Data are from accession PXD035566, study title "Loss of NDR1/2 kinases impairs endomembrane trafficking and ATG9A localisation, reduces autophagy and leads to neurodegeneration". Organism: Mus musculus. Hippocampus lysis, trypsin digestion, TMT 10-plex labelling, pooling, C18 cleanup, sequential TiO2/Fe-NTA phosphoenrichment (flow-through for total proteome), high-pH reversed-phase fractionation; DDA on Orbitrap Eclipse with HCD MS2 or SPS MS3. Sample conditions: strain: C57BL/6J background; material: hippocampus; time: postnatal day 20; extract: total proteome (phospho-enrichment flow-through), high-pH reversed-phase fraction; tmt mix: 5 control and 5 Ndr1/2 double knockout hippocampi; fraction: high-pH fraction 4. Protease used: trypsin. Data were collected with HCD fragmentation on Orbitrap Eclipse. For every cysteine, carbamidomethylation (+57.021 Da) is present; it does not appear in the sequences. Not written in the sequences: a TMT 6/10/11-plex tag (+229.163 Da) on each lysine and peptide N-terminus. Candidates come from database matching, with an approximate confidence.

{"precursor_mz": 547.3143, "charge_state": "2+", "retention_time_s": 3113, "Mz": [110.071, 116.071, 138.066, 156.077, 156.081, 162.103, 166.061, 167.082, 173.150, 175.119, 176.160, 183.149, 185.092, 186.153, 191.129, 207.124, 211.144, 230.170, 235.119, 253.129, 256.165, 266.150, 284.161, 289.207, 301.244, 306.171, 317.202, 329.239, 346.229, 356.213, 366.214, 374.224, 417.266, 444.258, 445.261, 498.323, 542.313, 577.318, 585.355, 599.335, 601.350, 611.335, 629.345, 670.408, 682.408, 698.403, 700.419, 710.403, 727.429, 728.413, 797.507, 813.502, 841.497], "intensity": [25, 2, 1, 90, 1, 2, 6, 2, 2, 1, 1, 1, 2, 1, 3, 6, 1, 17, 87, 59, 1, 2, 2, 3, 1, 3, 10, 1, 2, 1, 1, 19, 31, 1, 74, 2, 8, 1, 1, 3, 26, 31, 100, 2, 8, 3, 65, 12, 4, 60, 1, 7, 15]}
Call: SGAPSVLPH
How sure: high
Chemical formula: C46[13C]4H81N12[15N]O14; Monoisotopic mass: 1092.6130 Da; Matched intensity: 93%; Backbone bonds with an ion: 8 of 8; Protein: Calcium/calmodulin-dependent protein kinase type II subunit alpha (Camk2a, P11798); Species: Mus musculus; Measured neutral mass: 1092.614 Da
Interpreted peaks:
156.077 → y1 +H
253.129 → y2 +P
366.214 → y3 +L
317.202 → b1 +S
374.224 → b2 +G
445.261 → b3 +A
542.313 → b4 +P
629.345 → b5 +S
728.413 → b6 +V
841.497 → b7 +L
138.066 → y1-H2O
235.119 → y2-H2O
356.213 → b2-H2O
611.335 → b5-H2O
710.403 → b6-H2O
289.207 → a1
346.229 → a2
417.266 → a3
601.350 → a5
700.419 → a6
813.502 → a7
167.082 → int PS-H2O
183.149 → int LP-CO
185.092 → int PS
211.144 → int LP
266.150 → int PSV-H2O
284.161 → int PSV
110.071 → immonium H
230.170 → cleaved tag